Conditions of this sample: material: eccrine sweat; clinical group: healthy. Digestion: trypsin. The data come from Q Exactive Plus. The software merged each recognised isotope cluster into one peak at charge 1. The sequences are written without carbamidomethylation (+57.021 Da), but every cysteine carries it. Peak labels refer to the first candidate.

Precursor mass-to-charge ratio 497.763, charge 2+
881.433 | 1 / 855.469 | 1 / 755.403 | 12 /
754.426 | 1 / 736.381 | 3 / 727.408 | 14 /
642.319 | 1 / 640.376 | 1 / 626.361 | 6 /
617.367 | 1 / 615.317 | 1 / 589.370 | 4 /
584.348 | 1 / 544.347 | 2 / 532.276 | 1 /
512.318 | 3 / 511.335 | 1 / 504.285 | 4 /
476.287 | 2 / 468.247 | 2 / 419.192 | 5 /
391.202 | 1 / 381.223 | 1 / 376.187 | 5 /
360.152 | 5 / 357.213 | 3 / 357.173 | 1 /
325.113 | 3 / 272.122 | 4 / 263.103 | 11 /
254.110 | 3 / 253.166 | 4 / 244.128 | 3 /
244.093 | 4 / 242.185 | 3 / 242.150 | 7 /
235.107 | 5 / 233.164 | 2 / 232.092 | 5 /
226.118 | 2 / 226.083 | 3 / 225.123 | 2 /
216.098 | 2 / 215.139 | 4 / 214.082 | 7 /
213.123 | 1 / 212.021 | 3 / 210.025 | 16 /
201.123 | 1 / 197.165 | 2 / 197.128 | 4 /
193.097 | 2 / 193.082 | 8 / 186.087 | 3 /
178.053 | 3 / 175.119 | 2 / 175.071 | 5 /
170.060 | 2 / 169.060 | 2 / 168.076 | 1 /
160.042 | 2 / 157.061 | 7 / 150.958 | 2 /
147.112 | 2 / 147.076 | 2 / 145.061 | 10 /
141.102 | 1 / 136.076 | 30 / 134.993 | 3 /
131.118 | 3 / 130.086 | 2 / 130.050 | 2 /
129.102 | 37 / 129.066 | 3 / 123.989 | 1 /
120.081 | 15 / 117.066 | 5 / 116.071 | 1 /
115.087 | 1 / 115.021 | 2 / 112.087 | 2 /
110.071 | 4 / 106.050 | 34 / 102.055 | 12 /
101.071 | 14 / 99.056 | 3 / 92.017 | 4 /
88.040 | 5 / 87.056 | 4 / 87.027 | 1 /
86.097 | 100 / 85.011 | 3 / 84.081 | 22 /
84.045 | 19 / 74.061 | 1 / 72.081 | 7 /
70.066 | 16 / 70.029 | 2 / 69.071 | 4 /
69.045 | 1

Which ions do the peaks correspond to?
* 106.050 = y1
* 193.082 = y2
* 881.433 = y8
* 242.185 = b2
* 357.213 = b3
* 504.285 = b4
* 617.367 = b5
* 88.040 = y1-H2O
* 175.071 = y2-H2O
* 232.092 = y3-H2O
* 360.152 = y4-H2O
* 244.128 = b4-NH3 2+
* 727.408 = b6-H2O
* 476.287 = a4
* 589.370 = a5
* 376.187 = internal-DFL
* 84.045 = imm Q-NH3
* 84.081 = imm K-NH3
* 86.097 = imm L/I
* 101.071 = imm Q
* 120.081 = imm F

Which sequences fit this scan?
1) IKDFLQGSS: near certain, 99%

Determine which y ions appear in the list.
y1, y2 and y8.

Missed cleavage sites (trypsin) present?
The enzyme failed to cut after K2, giving a count of 1.